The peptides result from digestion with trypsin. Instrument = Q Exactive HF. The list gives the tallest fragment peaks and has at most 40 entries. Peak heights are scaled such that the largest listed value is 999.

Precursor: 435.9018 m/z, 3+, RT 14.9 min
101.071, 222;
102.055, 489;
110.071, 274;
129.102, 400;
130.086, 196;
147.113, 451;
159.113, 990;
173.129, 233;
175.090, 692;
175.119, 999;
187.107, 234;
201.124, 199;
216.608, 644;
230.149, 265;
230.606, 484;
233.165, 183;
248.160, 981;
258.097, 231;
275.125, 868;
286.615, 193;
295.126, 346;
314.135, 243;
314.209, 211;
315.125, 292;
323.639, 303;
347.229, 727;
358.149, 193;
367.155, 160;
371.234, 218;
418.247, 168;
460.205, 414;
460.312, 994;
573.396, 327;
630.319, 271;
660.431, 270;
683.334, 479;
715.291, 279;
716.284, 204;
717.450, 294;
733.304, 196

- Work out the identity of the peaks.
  {"immonium Q": 101.071, "immonium E": 102.055, "immonium H": 110.071, "y1-18": 129.102, "y1-17": 130.086, "y1": 147.113, "int SI-28": 173.129, "int SI": 201.124, "y2-18": 230.149, "b4^2": 230.606, "y2": 248.160, "b2": 275.125, "b5-17^2": 286.615, "b5^2": 295.126, "b3-18": 314.135, "int SIL": 314.209, "b6-17^2": 315.125, "b6^2": 323.639, "y3": 347.229, "b7-18^2": 358.149, "b7^2": 367.155, "b4": 460.205, "y4": 460.312, "y5": 573.396, "y6": 660.431, "b7-18": 715.291, "y7": 717.450, "b7": 733.304}

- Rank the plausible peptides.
  1) HHGQEGSILVTK (secure, 99%)

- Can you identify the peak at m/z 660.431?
  It is y6 at m/z 660.431: the last 6 residues (SILVTK), charge 1+.

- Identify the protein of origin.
  Mannose-1-phosphate guanylyltransferase catalytic subunit beta (GMPPB, Q2YDJ9), residues 126 to 137.

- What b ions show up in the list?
  b2, b4, b5, b6 and b7.

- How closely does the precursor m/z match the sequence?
  By calculation the m/z is 435.9018, which means an error of -0.1 ppm.